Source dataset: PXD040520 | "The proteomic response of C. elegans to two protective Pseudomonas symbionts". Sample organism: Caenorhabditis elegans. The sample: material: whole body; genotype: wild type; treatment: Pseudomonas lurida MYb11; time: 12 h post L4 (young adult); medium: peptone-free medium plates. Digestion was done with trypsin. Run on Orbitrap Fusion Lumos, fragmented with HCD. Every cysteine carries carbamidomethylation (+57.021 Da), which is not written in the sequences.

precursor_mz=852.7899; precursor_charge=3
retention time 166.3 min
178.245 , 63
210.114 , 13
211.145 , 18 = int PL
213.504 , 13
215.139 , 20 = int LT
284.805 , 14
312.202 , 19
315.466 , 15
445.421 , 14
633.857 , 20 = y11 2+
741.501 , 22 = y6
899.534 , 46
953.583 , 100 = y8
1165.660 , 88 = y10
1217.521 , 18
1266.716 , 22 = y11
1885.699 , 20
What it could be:
#1 VCLYLLSCAPLTPDPDNIILIR [60%]
#2 something unlisted [40%]
Measured neutral mass: 2555.348 Da